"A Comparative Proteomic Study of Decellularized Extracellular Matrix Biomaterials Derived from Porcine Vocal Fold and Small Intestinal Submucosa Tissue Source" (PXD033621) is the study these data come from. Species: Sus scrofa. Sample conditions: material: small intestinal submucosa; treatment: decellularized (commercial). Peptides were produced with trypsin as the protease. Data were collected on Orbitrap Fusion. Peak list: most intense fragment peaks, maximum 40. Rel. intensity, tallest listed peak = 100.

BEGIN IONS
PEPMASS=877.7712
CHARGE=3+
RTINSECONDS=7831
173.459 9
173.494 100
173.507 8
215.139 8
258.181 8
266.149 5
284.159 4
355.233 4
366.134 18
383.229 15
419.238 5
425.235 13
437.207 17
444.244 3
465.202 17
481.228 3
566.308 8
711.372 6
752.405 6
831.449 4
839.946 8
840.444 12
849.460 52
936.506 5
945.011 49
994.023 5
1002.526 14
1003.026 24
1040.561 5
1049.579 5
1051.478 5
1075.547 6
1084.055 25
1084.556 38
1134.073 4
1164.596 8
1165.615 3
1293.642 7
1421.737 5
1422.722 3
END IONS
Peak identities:
419.238	y3 +FPR
566.308	y4 +F
752.405	y6 +SV
849.460	y7 +P
425.235	y7(2+)
1049.579	y9 +SL
1164.596	y10 +D
1293.642	y11 +E
1421.737	y12 +K
711.372	y12(2+)
839.946	y15(2+) +GTV
945.011	y17(2+) +PL
1002.526	y18(2+) +D
1084.055	y19(2+) +Y
215.139	b2 +IT
366.134	b3 +C(triox)
465.202	b4 +V
831.449	y7-H2O
936.506	y17-NH3(2+)
994.023	y18-NH3(2+)
1075.547	y19-NH3(2+)
437.207	a4
266.149	int(PSV-H2O)
284.159	int(PSV)
840.444	y15(2+) iso1
1003.026	y18(2+) iso1
1084.556	y19(2+) iso1
Candidate sequences:
  ITC(triox)VYDPLGTVKEDSLPSVFFPR: fairly high
Modified residues: trioxidation on C3
Precursor error: -0.8 ppm
Share of listed intensity explained: 68%
Bond coverage: 14 of 22
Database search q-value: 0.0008
Neutral mass: 2630.292 Da
Residues whose order the peaks leave open: I1-T2, P7-L8, G9-V11, S15-L16, S18-V19, F21-R23